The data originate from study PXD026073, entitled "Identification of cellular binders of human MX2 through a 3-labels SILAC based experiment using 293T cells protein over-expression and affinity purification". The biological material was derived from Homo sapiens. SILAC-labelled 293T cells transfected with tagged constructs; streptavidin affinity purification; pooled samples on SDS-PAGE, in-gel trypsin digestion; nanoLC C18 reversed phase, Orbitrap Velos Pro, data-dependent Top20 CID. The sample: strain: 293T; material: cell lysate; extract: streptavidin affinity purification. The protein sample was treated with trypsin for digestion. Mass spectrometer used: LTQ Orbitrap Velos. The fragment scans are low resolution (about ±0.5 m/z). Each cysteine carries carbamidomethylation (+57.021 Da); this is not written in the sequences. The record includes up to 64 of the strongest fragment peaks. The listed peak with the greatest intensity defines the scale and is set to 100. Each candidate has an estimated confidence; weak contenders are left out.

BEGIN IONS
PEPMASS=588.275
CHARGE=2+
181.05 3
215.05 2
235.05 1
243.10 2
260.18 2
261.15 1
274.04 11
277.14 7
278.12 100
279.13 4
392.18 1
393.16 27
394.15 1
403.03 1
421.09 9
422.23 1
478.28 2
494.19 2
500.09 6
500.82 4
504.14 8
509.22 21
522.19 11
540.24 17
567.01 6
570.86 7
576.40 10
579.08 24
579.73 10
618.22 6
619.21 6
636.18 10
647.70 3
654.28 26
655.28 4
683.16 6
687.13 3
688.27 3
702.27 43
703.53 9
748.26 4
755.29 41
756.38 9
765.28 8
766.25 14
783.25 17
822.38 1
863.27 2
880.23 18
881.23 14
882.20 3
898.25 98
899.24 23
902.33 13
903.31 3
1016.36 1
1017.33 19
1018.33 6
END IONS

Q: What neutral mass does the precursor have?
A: Mass (neutral) 1174.535 Da, computed as (m/z − 1.00728) × 2.

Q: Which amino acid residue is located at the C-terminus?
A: Arginine (R).

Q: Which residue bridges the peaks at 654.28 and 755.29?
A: The step is 101.01; threonine (T) has residue mass 101.05 and matches it.

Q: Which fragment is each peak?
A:
m/z 181.05: y1 +R[Label:13C(6)]
m/z 278.12: y2 +P
m/z 393.16: y3 +D
m/z 540.24: y4 +F
m/z 654.28: y5 +N
m/z 755.29: y6 +T
m/z 902.33: y7 +F
m/z 1017.33: y8 +D
m/z 509.22: y8(2+)
m/z 274.04: b3 +SAD
m/z 421.09: b4 +F
m/z 522.19: b5 +T
m/z 636.18: b6 +N
m/z 783.25: b7 +F
m/z 898.25: b8 +D
m/z 504.14: b5-H2O
m/z 618.22: b6-H2O
m/z 765.28: b7-H2O
m/z 766.25: b7-NH3
m/z 880.23: b8-H2O
m/z 579.08: precursor-H2O(2+)
m/z 394.15: y3+i
m/z 422.23: b4+i
m/z 655.28: y5+i
m/z 756.38: y6+i
m/z 899.24: b8+i
m/z 903.31: y7+i
m/z 1018.33: y8+i

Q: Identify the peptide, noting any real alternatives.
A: SADFTNFDPR[Label:13C(6)] [99%]

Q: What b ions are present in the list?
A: b3, b4, b5, b6, b7 and b8.

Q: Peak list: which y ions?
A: y1, y2, y3, y4, y5, y6, y7 and y8.

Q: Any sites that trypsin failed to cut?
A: No missed cleavages.

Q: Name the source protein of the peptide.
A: Carbonic anhydrase 2 (CA2, P00918), residues 172 to 181.